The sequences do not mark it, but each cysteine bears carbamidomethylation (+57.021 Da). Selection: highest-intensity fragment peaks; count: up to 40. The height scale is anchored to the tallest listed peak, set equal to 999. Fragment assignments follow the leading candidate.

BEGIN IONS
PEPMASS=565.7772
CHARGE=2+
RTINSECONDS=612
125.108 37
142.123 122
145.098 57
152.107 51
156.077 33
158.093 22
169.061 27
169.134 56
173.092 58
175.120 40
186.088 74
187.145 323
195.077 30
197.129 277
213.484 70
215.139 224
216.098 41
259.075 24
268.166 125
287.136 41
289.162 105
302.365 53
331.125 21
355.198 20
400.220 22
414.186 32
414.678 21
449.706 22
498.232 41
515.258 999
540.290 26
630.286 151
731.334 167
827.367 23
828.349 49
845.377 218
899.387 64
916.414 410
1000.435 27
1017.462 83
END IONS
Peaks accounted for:
y1: 175.120
y2: 289.162
y4: 515.258
y5: 630.286
y6: 731.334
y7: 845.377
y8: 916.414
y9: 1017.462
b2: 215.139
b4: 400.220
y1-NH3: 158.093
y4-NH3: 498.232
y7-H2O: 827.367
y7-NH3: 828.349
y7-H2O++: 414.186
y7-NH3++: 414.678
y8-NH3: 899.387
y8-H2O++: 449.706
y9-NH3: 1000.435
b2-H2O: 197.129
b3-H2O: 268.166
a2: 187.145
internal-TA-CO: 145.098
internal-TA: 173.092
internal-AN: 186.088
internal-NT: 216.098
internal-TAN: 287.136
internal-NTD: 331.125
Possible peptides:
#1 LTANTDPENR, confident
Mass error: +3.1 ppm | Matched intensity: 87% | Bonds covered: 8 of 9 | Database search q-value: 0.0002 | Order not fixed by the main ion series: P7-E8

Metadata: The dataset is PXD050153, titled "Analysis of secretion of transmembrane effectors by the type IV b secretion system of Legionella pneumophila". The biological source of the sample is Legionella pneumophila. The study asks how transmembrane-domain effectors of Legionella pneumophila are secreted by the type IVb (Dot/Icm) secretion system. Bacterial crude membranes were separated on a sucrose density gradient into 12 fractions, and fractions were analysed by in-gel digestion and LC-MS/MS to profile effector localisation. Some inner membrane samples were urea-extracted before analysis. The enzyme used for digestion was trypsin. The instrument was Q Exactive, and the fragmentation method was HCD.